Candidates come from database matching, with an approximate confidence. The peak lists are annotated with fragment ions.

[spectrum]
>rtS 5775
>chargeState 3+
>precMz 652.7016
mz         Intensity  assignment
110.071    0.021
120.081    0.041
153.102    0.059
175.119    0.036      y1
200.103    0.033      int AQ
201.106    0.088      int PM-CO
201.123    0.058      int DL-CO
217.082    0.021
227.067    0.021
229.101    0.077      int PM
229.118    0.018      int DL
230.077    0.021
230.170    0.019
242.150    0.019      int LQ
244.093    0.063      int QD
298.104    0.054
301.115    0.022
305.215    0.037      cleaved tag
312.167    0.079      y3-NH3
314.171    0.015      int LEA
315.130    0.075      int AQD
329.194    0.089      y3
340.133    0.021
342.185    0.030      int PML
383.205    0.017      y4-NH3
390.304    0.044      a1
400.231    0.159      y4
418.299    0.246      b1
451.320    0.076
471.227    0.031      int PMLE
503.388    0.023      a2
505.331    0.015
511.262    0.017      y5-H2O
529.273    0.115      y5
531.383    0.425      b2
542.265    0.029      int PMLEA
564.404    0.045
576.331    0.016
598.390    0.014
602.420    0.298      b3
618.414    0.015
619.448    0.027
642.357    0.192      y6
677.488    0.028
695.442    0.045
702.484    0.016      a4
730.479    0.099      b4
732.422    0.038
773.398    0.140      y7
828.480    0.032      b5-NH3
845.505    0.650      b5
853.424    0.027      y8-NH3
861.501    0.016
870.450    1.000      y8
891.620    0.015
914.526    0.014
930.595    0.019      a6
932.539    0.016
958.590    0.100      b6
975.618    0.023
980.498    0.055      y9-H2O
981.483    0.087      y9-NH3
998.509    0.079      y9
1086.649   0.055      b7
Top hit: [TMTpro]-LIAQDLQPMLEAPGR (prob. 99%)
Modifications: a TMTpro tag on the N-terminus
Formula: C80[13C]7H147N21[15N]2O25S
Calculated mass: 1955.0835 Da
Precursor error: -0.3 ppm
Backbone bonds with an ion: 13 of 14
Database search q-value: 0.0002
Protein: Junctophilin-4 (Jph4, Q69FB3)
Position in protein: 413-427
Protein's organism: Rattus norvegicus

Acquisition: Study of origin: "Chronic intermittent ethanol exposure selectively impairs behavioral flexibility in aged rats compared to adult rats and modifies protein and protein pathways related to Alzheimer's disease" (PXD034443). The sample was obtained from Rattus norvegicus. Sample details: material: hippocampus; time: young adult (8 weeks old at start); tmt mix: ethanol gavage and water gavage rats; fraction: 5. For digestion, trypsin was used. The measurements were made on Q Exactive HF.